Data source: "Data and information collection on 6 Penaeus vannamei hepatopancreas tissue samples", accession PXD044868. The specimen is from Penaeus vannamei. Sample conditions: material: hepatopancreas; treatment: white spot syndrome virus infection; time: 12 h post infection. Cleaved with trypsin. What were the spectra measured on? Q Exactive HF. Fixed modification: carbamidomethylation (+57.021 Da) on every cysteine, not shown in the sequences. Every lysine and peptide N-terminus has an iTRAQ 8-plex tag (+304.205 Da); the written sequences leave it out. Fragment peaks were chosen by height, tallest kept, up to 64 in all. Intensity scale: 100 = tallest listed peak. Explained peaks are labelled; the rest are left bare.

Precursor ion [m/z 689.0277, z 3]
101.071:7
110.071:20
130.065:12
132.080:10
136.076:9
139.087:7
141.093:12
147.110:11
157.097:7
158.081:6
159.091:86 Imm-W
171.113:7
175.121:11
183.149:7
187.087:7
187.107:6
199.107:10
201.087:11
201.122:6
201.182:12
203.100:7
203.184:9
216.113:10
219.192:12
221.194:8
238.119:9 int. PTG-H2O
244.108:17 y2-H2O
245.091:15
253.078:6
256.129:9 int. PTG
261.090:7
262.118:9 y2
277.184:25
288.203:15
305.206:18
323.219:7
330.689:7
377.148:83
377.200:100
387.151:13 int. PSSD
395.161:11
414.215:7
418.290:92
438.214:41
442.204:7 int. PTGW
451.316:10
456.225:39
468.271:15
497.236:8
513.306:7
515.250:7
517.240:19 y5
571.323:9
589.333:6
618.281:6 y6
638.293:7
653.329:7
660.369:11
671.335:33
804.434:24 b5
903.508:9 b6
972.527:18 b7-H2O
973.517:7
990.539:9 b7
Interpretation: LPSSDVSVGTTVTPTGWG (prob. 0.90)
PTMs: only the fixed ones
Molecular formula: C84[13C]7H145N22[15N]O31
Precursor mass error: -3.4 ppm
Matched intensity: 22%
Bonds covered: 6 of 17
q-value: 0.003
Measured neutral mass: 2064.061 Da
Termini: one end was not made by the enzyme
Residues whose order the peaks leave open: L1-D5, V8-V12, P14-G16, W17-G18